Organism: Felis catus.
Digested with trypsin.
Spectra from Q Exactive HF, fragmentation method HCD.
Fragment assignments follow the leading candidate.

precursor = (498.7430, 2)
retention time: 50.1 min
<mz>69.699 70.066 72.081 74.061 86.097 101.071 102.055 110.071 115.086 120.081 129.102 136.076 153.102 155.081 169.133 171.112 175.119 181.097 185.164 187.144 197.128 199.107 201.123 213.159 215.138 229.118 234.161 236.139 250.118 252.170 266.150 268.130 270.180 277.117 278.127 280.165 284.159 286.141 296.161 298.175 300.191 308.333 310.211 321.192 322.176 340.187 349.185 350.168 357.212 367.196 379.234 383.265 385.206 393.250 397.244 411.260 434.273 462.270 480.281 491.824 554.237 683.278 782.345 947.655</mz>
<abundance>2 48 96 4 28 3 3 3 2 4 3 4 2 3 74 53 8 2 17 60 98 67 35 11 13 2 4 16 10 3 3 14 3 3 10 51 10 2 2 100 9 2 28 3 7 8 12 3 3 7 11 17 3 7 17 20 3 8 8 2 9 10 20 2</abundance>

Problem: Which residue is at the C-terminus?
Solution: Arginine (R).

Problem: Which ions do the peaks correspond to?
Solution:
| m/z | ion |
|---|---|
| 175.119 | y1 +R |
| 278.127 | y2 +C |
| 554.237 | y4 +FE |
| 683.278 | y5 +E |
| 782.345 | y6 +V |
| 215.138 | b2 +TI |
| 197.128 | b2-H2O |
| 74.061 | a1 |
| 187.144 | a2 |
| 72.081 | immonium V |
| 86.097 | immonium L/I |
| 102.055 | immonium E |
| 120.081 | immonium F |

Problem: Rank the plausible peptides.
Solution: {"TIVEFECR": "confident, 98%"}

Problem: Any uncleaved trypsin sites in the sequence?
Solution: No site was missed.

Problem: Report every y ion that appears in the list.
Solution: y1, y2, y4, y5 and y6.

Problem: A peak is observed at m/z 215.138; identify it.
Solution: m/z 215.138 is due to b2, that is, the first 2 residues (TI), charge 1+.